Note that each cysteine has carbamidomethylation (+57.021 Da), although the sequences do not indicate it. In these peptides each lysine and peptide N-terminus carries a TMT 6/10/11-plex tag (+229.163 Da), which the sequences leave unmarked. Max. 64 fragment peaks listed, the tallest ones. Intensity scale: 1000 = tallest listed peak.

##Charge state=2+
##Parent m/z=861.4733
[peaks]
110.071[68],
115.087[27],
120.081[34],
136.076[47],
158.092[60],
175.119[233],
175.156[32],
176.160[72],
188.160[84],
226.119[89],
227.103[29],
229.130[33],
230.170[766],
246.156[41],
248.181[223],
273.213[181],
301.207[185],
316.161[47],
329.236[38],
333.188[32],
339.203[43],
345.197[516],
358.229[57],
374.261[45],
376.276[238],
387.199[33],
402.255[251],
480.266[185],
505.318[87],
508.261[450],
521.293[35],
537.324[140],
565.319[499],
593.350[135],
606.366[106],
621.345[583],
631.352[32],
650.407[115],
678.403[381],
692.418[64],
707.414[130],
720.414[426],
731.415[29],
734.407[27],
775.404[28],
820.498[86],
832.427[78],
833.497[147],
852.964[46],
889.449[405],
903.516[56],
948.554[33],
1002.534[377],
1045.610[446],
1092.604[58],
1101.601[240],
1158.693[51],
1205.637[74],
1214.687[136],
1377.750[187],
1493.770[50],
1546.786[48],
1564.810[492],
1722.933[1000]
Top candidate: DYLVIGGGSGGLASAR
Posterior probability: 99%
Other contenders: none in contention
Precursor error: +0.6 ppm
Share of listed intensity explained: 49%
Bond coverage: 12 of 15
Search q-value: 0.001
Protein match: Glutathione reductase, mitochondrial (GSR, P00390)
Taxon: Homo sapiens
Measured neutral mass: 1720.932 Da
Cleavage: one end was not made by the enzyme
Fragment assignments: 175.119 (y1+ +R), 246.156 (y2+ +A), 333.188 (y3+ +S), 631.352 (y7+), 775.404 (y9+ +GS), 832.427 (y10+ +G), 889.449 (y11+ +G), 1002.534 (y12+ +I), 1101.601 (y13+ +V), 1214.687 (y14+ +L), 1377.750 (y15+ +Y), 345.197 (b1+ +D), 508.261 (b2+ +Y), 621.345 (b3+ +L), 720.414 (b4+ +V), 833.497 (b5+ +I), 1205.637 (b11+), 158.092 (y1-NH3+), 229.130 (y2-NH3+), 316.161 (y3-NH3+), 387.199 (y4-NH3+), 480.266 (a2+), 593.350 (a3+), 692.418 (a4+), 852.964 (parent-NH3++), 136.076 (immonium Y), 230.170 (whole tag)

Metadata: Organism of origin: Homo sapiens. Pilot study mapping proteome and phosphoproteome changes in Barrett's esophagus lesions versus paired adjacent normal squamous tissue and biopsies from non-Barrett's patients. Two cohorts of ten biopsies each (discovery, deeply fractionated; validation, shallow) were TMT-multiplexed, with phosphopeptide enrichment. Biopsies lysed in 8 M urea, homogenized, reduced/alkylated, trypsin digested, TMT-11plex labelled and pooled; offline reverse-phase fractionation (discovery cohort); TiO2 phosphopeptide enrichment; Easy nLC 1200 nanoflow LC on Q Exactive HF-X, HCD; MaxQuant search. Conditions of this sample: material: esophageal biopsy; multiplexed: Barrett's esophagus, paired adjacent normal and non-Barrett's control biopsies. For digestion, trypsin was used. Acquisition instrument: Q Exactive HF-X. Multiply charged fragments may be listed at their singly charged m/z, since the data were charge-deconvoluted.